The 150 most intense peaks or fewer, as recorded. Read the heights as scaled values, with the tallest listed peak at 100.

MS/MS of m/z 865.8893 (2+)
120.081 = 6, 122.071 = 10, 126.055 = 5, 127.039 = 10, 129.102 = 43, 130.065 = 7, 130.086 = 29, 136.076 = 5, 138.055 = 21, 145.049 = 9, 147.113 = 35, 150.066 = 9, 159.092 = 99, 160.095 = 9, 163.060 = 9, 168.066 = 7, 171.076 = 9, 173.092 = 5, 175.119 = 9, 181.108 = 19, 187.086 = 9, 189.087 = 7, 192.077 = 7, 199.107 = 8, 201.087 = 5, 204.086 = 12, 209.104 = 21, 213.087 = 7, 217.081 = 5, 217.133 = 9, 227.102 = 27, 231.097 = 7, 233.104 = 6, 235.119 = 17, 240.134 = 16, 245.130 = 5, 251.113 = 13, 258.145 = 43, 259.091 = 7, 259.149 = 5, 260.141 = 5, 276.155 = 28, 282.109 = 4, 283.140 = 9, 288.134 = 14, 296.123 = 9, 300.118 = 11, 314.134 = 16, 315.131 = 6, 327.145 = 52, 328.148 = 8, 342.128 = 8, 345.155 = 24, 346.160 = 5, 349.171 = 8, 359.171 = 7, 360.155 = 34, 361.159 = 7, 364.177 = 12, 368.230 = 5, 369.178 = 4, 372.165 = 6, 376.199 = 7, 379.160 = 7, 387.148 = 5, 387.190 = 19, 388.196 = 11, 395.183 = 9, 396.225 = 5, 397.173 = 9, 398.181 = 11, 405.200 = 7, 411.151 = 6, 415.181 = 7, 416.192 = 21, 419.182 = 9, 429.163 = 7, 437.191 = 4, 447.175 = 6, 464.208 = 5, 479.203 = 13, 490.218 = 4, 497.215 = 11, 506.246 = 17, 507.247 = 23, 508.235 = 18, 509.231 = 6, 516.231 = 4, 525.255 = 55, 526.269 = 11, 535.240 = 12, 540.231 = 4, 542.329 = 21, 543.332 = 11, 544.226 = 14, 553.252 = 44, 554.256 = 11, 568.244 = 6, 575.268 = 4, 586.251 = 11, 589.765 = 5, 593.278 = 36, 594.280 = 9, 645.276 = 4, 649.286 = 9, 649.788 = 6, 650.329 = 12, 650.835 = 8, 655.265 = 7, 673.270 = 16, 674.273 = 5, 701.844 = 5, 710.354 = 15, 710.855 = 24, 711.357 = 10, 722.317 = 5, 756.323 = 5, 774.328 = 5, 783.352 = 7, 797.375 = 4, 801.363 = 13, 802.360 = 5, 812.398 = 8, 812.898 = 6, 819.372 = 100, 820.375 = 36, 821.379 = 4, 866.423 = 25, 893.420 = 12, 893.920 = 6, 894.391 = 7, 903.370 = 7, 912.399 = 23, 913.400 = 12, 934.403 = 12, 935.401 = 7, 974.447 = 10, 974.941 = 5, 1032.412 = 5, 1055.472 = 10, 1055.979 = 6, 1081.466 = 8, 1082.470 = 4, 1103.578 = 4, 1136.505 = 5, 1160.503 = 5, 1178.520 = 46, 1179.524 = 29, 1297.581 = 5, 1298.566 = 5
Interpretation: GTWAHPFDPQ(+0.98)STEEK
Certainty: confident, 98%
Formula: C77H107N19O27 | Calculated mass: 1729.7584 Da | Intensity explained: 67% | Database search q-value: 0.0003 | Observed mass: 1729.764 Da | Order taken from the database: G1-W3
Explained peaks: 120.081 is F immonium, 129.102 is y1-H2O, 130.086 is y1-NH3, 147.113 is y1, 159.092 is W immonium, 160.095 is W immonium isotope, 171.076 is internal-ST-H2O, 181.108 is internal-AH-CO, 189.087 is internal-ST, 199.107 is internal-PQ(+0.98)-CO, 209.104 is internal-AH, 213.087 is internal-DP, 217.081 is internal-Q(+0.98)S, 217.133 is internal-PF-CO, 227.102 is internal-PQ(+0.98), 231.097 is internal-TE, 235.119 is internal-HP, 245.130 is internal-PF, 258.145 is y2-H2O, 259.091 is internal-EE, 259.149 is y2-H2O isotope, 260.141 is internal-TW-CO, 276.155 is y2, 288.134 is internal-TW, 296.123 is internal-PQ(+0.98)S-H2O, 314.134 is internal-PQ(+0.98)S, 327.145 is b3-H2O, 328.148 is b3-H2O isotope, 342.128 is internal-DPQ(+0.98), 345.155 is b3, 346.160 is b3 isotope, 359.171 is internal-TWA, 360.155 is internal-PFD, 361.159 is internal-PFD isotope, 387.190 is y3-H2O, 388.196 is a4, 395.183 is internal-WAH, 398.181 is b4-H2O, 405.200 is y3, 415.181 is internal-PQ(+0.98)ST, 416.192 is b4, 429.163 is internal-DPQ(+0.98)S, 447.175 is internal-Q(+0.98)STE, 497.215 is internal-HPFD, 506.246 is y4, 525.255 is a5, 535.240 is b5-H2O, 544.226 is internal-PQ(+0.98)STE, 553.252 is b5, 554.256 is b5 isotope, 575.268 is y5-H2O, 586.251 is internal-PFDPQ(+0.98), 589.765 is y10 2+, 593.278 is y5, 594.280 is y5 isotope, 649.286 is y11-H2O 2+, 649.788 is y11-H2O 2+ isotope, 673.270 is internal-PQ(+0.98)STEE, 674.273 is internal-PQ(+0.98)STEE isotope, 722.317 is y6, 797.375 is b7, 801.363 is y7-H2O, 802.360 is y7-H2O isotope, 819.372 is y7, 820.375 is y7 isotope, 821.379 is y7 2nd isotope, 894.391 is b8-H2O, 912.399 is b8, 913.400 is b8 isotope, 934.403 is y8, 935.401 is y8 isotope, 1081.466 is y9, 1082.470 is y9 isotope, 1160.503 is y10-H2O, 1178.520 is y10, 1179.524 is y10 isotope

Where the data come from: The digest was prepared with trypsin. Which instrument? Q Exactive.